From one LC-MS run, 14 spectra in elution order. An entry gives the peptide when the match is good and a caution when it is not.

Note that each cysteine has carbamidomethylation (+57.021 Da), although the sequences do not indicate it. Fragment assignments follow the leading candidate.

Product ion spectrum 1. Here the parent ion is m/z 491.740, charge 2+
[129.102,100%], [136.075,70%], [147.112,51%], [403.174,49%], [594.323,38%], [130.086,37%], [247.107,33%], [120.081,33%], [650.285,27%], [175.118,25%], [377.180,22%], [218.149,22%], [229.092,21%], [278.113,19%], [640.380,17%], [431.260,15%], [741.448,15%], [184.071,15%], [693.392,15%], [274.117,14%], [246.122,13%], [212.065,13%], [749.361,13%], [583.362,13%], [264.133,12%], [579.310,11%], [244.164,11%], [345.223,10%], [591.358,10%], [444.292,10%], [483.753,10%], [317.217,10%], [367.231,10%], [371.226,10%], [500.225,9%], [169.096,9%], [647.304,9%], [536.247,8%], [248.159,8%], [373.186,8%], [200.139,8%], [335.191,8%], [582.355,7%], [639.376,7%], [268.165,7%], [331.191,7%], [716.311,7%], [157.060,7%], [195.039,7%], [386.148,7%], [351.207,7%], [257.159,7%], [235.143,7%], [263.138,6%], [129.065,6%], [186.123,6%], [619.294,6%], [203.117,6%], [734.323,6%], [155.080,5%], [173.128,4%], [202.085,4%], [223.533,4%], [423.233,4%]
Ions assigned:
120.08 → imm F
129.10 → y1-H2O
130.09 → y1-NH3
147.11 → y1
248.16 → y2
335.19 → y3
386.15 → b3-NH3
403.17 → b3
500.23 → b4
579.31 → y5
716.31 → b6-H2O
734.32 → b6
Sequence: RMDPFSTK selected as M+1 (fairly high)

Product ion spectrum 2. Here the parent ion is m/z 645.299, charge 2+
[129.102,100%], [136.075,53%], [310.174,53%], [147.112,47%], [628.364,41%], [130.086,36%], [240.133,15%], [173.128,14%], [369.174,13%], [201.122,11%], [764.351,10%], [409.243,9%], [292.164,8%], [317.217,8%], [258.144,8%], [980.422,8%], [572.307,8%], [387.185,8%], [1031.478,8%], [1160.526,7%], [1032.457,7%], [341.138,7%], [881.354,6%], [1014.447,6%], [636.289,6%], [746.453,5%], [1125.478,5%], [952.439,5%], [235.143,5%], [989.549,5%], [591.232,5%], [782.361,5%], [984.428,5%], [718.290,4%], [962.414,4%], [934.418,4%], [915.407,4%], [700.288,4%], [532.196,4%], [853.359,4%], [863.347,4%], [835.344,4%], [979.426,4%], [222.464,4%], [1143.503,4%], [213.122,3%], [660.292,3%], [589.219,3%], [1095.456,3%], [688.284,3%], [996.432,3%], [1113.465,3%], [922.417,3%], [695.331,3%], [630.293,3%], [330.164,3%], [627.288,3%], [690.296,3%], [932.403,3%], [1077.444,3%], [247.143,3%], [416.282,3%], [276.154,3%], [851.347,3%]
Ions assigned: -
Sequence: no confident match

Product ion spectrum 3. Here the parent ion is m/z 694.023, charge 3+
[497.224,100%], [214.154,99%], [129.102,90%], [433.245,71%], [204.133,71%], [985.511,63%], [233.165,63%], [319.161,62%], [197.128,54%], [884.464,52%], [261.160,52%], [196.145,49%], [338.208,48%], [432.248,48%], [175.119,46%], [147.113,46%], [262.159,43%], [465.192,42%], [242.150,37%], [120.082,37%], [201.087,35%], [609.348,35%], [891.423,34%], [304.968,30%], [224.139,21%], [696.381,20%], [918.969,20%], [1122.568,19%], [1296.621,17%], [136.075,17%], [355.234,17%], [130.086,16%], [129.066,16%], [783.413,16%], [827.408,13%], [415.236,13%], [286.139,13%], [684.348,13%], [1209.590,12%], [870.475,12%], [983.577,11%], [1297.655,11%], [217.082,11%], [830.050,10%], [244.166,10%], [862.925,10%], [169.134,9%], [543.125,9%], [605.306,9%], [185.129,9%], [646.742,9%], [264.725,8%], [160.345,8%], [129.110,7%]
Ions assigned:
175.12 → y1
214.15 → a2
224.14 → b2-H2O
242.15 → b2
338.21 → b3-NH3
355.23 → b3
605.31 → y11^2+
609.35 → y5
696.38 → y6
783.41 → y7
884.46 → y8
918.97 → y17^2+
985.51 → y9
1122.57 → y10
1209.59 → y11
1296.62 → y12
Sequence: QLLAEQVSSHTTSSPLHSR selected as M+2 (high)

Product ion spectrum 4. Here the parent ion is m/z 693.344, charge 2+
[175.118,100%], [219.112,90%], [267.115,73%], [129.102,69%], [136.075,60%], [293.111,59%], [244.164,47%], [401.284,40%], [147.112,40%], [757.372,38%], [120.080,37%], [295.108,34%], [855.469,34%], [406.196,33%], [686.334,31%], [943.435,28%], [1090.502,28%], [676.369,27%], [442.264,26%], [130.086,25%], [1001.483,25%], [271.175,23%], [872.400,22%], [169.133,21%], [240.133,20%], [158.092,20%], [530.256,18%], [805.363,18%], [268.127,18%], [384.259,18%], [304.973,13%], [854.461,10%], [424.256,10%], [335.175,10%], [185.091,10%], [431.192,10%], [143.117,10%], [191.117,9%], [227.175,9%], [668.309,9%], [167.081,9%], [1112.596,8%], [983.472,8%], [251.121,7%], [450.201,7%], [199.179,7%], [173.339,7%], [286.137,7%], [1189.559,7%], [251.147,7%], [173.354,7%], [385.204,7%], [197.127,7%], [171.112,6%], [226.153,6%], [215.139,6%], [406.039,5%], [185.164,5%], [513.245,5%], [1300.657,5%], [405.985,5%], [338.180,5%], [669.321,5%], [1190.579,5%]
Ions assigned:
120.08 → imm F
129.10 → y1-H2O
130.09 → y1-NH3
147.11 → y1
169.13 → a2
197.13 → b2
335.18 → y3
385.20 → b4
450.20 → y4
668.31 → y6
805.36 → y7
1001.48 → y9
1189.56 → y11
Sequence: VPSTPVHFAN[Deamidated]GMK (fairly high)

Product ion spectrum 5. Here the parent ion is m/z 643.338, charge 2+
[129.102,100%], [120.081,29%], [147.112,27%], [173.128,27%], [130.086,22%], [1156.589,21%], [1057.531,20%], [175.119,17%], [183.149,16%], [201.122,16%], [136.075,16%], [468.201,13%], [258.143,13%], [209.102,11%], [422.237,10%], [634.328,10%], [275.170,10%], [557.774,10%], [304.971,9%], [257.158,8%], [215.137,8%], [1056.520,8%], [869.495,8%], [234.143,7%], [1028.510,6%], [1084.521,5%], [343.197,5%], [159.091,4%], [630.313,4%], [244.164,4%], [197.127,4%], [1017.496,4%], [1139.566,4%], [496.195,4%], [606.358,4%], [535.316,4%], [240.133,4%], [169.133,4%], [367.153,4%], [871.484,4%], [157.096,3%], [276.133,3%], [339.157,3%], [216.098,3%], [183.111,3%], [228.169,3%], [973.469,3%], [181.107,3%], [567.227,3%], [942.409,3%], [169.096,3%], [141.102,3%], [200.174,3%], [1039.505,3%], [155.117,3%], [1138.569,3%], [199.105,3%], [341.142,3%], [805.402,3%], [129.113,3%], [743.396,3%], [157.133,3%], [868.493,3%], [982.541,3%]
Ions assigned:
120.08 → imm F
129.10 → y1-H2O
130.09 → y1-NH3
147.11 → y1
200.17 → a2
228.17 → b2
257.16 → y2-H2O
258.14 → y2-NH3
275.17 → y2
343.20 → b3
422.24 → y3
468.20 → a4
496.20 → b4
535.32 → y4
567.23 → b5
606.36 → y5
634.33 → parent-H2O^2+
1139.57 → b10
Sequence: KVDEAIALFQK + an aluminium ion in place of three protons (+23.958 Da) (site open) (fairly high)

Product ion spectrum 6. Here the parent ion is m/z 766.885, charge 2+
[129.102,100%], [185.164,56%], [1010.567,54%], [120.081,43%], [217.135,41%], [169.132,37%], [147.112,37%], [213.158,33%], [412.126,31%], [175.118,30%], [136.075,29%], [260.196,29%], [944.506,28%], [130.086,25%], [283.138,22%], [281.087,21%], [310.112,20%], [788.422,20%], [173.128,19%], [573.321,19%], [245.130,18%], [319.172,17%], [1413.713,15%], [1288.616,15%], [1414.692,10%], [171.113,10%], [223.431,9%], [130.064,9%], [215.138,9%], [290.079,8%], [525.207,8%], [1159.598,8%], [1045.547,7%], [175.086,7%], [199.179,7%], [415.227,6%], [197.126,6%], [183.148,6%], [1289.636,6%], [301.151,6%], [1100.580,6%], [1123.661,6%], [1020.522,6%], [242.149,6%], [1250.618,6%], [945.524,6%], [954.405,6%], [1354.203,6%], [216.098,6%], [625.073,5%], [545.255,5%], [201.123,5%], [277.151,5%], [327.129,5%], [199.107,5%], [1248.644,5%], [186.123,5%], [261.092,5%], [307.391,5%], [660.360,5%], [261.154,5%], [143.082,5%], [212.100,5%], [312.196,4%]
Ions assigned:
175.12 → y1
217.14 → a2
245.13 → b2
319.17 → y3
415.23 → y4-NH3
660.36 → y6
788.42 → y7
944.51 → y9
1045.55 → y10
1159.60 → y11
1288.62 → y12
Sequence: IMENTGVQN[Deamidated]LLSGR (fairly high)

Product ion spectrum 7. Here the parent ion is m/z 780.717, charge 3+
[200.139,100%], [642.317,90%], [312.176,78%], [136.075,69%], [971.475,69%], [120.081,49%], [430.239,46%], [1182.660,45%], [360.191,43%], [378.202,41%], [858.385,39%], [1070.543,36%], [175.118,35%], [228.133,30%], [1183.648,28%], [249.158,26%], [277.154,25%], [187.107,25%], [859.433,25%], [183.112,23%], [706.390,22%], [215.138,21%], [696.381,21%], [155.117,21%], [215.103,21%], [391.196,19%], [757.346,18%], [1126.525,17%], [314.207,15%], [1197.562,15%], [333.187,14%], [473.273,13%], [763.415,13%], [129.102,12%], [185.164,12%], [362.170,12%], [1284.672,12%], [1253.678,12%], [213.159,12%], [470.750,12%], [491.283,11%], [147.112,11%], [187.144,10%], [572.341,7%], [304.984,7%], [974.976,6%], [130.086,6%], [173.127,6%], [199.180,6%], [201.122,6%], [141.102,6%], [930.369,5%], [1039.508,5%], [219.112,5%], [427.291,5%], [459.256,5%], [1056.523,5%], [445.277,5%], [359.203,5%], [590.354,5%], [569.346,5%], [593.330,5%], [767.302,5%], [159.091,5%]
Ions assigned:
136.08 → imm Y
175.12 → y1
200.14 → a2
228.13 → b2
312.18 → y2
391.20 → b3
696.38 → y6
859.43 → y7
974.98 → y17^2+
1056.52 → y18^2+
1182.66 → y10
1253.68 → y11
Sequence: NLYSQDNNHAPLLYGVLDHR selected as M+1 (fairly high)

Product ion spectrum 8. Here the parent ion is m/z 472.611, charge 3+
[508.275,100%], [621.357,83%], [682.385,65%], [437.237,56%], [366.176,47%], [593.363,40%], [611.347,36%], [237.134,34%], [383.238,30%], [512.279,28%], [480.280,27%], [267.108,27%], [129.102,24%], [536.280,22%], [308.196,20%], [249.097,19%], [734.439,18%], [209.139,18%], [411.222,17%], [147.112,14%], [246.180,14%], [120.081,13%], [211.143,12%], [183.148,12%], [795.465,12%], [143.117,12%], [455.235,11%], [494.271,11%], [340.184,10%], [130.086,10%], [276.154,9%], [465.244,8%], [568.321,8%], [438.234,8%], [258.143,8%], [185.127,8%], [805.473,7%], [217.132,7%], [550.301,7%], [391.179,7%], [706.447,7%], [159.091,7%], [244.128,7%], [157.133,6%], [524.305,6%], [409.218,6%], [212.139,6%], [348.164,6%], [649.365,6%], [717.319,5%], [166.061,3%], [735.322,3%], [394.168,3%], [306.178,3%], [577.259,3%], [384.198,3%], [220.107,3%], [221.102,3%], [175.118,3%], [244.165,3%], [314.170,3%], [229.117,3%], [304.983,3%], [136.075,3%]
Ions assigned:
129.10 → y1-H2O
130.09 → y1-NH3
147.11 → y1
157.13 → int. AL-CO
183.15 → int. PL-CO
185.13 → int. AL
209.14 → int. HV-CO
211.14 → int. PL
229.12 → int. VE
237.13 → int. HV
246.18 → y2
249.10 → int. EH-H2O
267.11 → int. EH
306.18 → y5^2+
308.20 → b3
314.17 → int. LEA
340.18 → int. PLE
348.16 → int. VEH-H2O
366.18 → int. VEH
383.24 → y3
411.22 → int. PLEA
437.24 → b4
465.24 → int. VEHV
480.28 → a5
494.27 → y4-H2O
508.28 → b5
512.28 → y4
524.31 → int. PLEAL
593.36 → a6
611.35 → y5
621.36 → b6
682.39 → y6
706.45 → a7
734.44 → b7
795.47 → y7
805.47 → b8
Sequence: PPLEALLAVEHVK (high)

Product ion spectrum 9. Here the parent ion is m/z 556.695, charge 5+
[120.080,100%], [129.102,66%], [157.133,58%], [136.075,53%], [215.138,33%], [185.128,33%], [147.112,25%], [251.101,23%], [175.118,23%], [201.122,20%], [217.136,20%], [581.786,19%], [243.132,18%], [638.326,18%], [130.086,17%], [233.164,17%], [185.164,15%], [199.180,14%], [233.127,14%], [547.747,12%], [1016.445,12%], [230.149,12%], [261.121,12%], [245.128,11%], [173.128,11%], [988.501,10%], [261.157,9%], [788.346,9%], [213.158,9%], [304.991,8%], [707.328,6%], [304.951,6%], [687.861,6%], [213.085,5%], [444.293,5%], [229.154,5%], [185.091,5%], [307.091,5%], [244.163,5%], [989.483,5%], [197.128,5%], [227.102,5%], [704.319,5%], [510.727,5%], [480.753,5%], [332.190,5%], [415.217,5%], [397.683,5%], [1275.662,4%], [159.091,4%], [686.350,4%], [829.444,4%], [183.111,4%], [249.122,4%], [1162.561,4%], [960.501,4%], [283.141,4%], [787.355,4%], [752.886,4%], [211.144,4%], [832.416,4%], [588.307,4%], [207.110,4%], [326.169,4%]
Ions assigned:
120.08 → imm F
129.10 → y1-H2O
130.09 → y1-NH3
147.11 → y1
157.13 → a2
185.13 → b2
201.12 → y2-NH3
332.19 → y3
415.22 → int. VISD
480.75 → y8^2+
581.79 → y10^2+
638.33 → y11^2+
686.35 → y6-NH3
687.86 → y12^2+
832.42 → y7
960.50 → y8
988.50 → y17^2+
1162.56 → y10
1275.66 → y11
Sequence: ALIEFTKPFVEEVISDKENKENAK selected as M+1 (fairly high)

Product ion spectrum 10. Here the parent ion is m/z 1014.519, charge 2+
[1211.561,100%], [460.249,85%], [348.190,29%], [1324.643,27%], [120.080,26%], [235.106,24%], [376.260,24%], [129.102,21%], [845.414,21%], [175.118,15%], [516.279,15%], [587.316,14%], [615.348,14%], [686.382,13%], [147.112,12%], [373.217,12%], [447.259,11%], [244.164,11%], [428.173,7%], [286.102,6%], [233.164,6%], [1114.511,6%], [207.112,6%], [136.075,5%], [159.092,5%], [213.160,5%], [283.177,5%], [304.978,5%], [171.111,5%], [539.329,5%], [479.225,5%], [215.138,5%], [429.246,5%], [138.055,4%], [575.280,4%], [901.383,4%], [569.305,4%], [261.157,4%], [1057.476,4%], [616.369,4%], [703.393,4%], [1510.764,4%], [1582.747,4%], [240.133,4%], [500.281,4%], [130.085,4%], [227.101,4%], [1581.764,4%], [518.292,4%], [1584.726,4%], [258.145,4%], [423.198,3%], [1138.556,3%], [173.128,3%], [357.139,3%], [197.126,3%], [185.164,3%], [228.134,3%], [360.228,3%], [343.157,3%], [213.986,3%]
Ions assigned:
120.08 → imm F
171.11 → int. VA
175.12 → y1
185.16 → int. LV-CO
207.11 → a2
213.16 → int. LV
233.16 → int. FL-CO
235.11 → b2
240.13 → int. VAS-H2O
258.15 → int. VAS
261.16 → int. FL
348.19 → b3
360.23 → int. FLV
373.22 → y3
429.25 → b4-H2O
447.26 → b4
460.25 → y4
500.28 → b5-H2O
518.29 → b5
575.28 → y5
587.32 → b6-H2O
686.38 → b7-H2O
845.41 → y8
1057.48 → y10
1114.51 → y11
1211.56 → y12
1324.64 → y13
1510.76 → y15
1581.76 → y16
Sequence: SFLVASVLPGPDGNVN[Deamidated]SPTR (high)

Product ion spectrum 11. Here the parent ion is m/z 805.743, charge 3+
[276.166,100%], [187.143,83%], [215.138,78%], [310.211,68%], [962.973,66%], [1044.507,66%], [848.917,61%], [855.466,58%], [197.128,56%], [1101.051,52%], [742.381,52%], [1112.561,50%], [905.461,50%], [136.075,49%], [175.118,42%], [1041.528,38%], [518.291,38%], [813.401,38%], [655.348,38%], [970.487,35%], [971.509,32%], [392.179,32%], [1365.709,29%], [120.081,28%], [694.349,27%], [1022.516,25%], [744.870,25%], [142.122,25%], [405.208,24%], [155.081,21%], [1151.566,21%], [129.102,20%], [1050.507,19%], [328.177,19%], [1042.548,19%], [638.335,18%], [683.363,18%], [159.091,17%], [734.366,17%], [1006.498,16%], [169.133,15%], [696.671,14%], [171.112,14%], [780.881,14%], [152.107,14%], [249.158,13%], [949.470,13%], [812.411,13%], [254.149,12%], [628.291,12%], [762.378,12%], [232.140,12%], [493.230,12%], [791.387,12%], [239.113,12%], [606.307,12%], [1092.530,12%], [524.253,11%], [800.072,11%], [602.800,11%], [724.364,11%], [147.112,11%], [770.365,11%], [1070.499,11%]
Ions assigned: -
Sequence: not identified

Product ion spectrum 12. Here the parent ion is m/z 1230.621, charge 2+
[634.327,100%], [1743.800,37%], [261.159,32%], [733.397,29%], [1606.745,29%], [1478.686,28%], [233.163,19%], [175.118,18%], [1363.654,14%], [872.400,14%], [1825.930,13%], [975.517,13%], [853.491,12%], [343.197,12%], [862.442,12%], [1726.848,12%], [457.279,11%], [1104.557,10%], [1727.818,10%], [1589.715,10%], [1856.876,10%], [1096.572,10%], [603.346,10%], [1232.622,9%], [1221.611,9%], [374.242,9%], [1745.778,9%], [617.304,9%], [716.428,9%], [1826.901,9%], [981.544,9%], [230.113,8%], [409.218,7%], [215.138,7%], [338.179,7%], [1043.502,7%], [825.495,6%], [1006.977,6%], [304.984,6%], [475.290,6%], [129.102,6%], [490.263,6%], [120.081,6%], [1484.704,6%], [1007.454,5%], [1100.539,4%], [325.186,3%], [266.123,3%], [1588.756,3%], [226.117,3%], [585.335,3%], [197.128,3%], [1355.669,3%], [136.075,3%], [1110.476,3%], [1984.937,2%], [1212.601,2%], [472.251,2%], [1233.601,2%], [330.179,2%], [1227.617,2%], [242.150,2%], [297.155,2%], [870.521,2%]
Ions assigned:
120.08 → imm F
136.08 → imm Y
175.12 → y1
197.13 → int. VP
215.14 → int. LT
226.12 → int. PQ
230.11 → int. TQ
233.16 → a2
242.15 → int. QL
261.16 → b2
266.12 → int. HQ
297.16 → int. PQA
325.19 → int. VPQ
338.18 → y2
343.20 → int. LTQ
374.24 → b3
409.22 → y3
457.28 → b4-H2O
475.29 → b4
585.34 → b5-H2O
603.35 → b5
617.30 → y5-NH3
634.33 → y5
716.43 → b6
733.40 → y6
825.50 → a7
853.49 → b7
862.44 → y7
872.40 → y14^2+
975.52 → y8
981.54 → b8
1043.50 → y17^2+
1096.57 → b9
1104.56 → y9
1221.61 → parent-NH3^2+
1227.62 → b10
1232.62 → y10
1355.67 → b11
1363.65 → y11
1478.69 → y12
1484.70 → b12
1588.76 → y13-H2O
1589.72 → y13-NH3
1606.75 → y13
1726.85 → b14
1743.80 → y14
1825.93 → b15
1856.88 → y15
1984.94 → y16
Sequence: FILTQLHQDMQELEVPQAYR selected as M+1 (high)

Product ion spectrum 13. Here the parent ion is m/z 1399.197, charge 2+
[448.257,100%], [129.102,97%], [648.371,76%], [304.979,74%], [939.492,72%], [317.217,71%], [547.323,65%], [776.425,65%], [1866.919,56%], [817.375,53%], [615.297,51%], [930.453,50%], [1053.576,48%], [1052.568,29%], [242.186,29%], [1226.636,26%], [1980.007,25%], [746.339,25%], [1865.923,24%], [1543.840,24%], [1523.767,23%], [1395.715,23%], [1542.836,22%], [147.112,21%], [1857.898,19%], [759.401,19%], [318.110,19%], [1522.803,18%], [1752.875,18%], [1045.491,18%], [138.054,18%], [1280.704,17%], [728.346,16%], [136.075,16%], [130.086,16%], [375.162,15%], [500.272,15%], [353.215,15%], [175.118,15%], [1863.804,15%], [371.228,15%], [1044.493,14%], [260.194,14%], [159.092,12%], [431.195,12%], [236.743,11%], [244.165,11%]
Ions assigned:
129.10 → y1-H2O
130.09 → y1-NH3
136.08 → imm Y
147.11 → y1
242.19 → b2
260.19 → y2
317.22 → y3
318.11 → int. DMA
353.22 → b3-H2O
371.23 → b3
431.20 → int. DMAL
448.26 → y4
500.27 → b4
547.32 → y5
615.30 → b5
648.37 → y6
746.34 → b6
759.40 → y7-NH3
776.43 → y7
817.38 → b7
930.45 → b8
939.49 → y8
1044.49 → b9
1045.49 → b9 M+1
1052.57 → y9
1053.58 → y9 M+1
1280.70 → y11
1395.72 → y12
1523.77 → y13
1752.88 → y15
1857.90 → b16
1866.92 → y16
1980.01 → y17
Sequence: LKEEDMALNTQQDN[Deamidated]ILYQTVMGLK selected as M+1 (fairly high)

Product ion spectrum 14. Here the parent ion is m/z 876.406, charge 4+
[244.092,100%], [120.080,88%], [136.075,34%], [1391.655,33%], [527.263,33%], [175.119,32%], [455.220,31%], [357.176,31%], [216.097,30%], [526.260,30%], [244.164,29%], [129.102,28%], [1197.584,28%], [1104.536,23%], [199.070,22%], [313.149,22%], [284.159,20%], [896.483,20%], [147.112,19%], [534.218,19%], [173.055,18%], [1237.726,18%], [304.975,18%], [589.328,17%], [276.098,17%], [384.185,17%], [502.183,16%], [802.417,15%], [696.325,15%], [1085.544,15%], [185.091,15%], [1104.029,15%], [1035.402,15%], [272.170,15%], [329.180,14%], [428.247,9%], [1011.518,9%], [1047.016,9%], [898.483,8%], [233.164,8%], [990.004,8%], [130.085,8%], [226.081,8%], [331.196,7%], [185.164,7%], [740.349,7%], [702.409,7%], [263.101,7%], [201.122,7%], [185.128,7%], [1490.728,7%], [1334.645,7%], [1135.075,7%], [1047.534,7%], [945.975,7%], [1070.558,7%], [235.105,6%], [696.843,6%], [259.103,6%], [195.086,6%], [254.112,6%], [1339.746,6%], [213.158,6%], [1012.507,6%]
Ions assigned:
120.08 → imm F
173.06 → int. DG
175.12 → y1
185.09 → int. SP
185.16 → int. LV-CO
195.09 → int. GH
201.12 → int. SL
213.16 → int. LV
216.10 → a2
226.08 → b2-H2O
235.11 → int. SF
244.09 → b2
259.10 → int. GNS
263.10 → int. FD
502.18 → b5
534.22 → int. PSSFD
589.33 → y5
696.33 → y12^2+
702.41 → y6
802.42 → y14^2+
896.48 → y8
945.98 → y17^2+
1011.52 → y9
1035.40 → b10
1047.02 → y19^2+
1104.03 → y20^2+
1104.54 → y20^2+ M+1
1197.58 → y10
1334.65 → y11
1391.66 → y12
1490.73 → y13
Sequence: NEGNSPSSFDFLNDSSSLLVGHWDGHLSLVDR selected as M+1 (low); or NEGNSPSSFDFLN[Deamidated]DSSSLLVGHWDGHLSLVDR (very low)
Either deamidation, or the instrument picked a heavier isotope.

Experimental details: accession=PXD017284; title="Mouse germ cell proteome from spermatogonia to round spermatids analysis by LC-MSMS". Sample source (organism): Mus musculus. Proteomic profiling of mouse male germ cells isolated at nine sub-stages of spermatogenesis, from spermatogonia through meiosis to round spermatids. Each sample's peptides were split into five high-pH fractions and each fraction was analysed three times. Sample details: material: male germ cells; fraction: fraction 3. The digestion used trypsin. Tandem mass spectra were obtained on Q Exactive HF by means of HCD fragmentation.